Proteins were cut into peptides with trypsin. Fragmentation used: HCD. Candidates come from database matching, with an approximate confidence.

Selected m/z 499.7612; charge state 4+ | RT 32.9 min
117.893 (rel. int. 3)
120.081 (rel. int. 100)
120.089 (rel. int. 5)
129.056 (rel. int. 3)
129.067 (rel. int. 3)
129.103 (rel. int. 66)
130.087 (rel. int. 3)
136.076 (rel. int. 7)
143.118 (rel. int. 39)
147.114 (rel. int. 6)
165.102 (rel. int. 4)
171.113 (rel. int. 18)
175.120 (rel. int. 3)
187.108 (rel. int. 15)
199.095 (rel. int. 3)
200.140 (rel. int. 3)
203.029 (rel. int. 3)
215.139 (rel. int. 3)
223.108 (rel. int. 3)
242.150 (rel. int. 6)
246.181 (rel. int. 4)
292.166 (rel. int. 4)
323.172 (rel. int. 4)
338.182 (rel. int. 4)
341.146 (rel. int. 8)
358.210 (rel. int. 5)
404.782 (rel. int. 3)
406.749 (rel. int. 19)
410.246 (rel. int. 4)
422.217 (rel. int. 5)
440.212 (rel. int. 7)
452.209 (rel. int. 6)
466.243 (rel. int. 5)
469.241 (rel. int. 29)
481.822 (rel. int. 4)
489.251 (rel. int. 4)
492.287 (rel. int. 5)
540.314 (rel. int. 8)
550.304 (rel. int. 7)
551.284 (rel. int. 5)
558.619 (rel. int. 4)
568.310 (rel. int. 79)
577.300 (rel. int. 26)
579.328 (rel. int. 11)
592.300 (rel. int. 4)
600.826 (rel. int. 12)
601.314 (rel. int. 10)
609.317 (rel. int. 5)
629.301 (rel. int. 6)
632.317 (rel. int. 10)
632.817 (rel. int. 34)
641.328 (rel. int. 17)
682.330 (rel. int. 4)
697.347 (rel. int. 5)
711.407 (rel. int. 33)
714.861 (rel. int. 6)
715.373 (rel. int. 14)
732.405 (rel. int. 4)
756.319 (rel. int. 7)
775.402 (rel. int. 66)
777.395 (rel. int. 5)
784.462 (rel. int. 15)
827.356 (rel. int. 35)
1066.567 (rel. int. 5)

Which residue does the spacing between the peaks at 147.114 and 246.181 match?
For a gap of 99.067, the match is valine (V), with residue mass 99.068.

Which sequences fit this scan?
* KPDQVFQSYKPGEVM[Oxidation]VK, 0.99

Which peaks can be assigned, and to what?
147.114 [y1+]; 246.181 [y2+]; 492.287 [y4+]; 775.402 [y7+]; 1066.567 [y9+]; 577.300 [y10++]; 641.328 [y11++]; 714.861 [y12++]; 469.241 [b4+]; 568.310 [b5+]; 715.373 [b6+]; 422.217 [b7++]; 129.103 [y1-H2O+]; 130.087 [y1-NH3+]; 711.407 [y7-CH4SO+]; 632.317 [y11-H2O++]; 632.817 [y11-NH3++]; 323.172 [b3-H2O+]; 452.209 [b4-NH3+]; 550.304 [b5-H2O+]; 551.284 [b5-NH3+]; 540.314 [a5+]; 292.166 [YK internal]; 341.146 [PDQ internal]; 440.212 [PDQV internal]; 629.301 [PGEVM[Oxidation]V internal]; 120.081 [imm. F]; 136.076 [imm. Y]

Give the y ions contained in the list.
y1, y2, y4, y7, y9, y10, y11 and y12.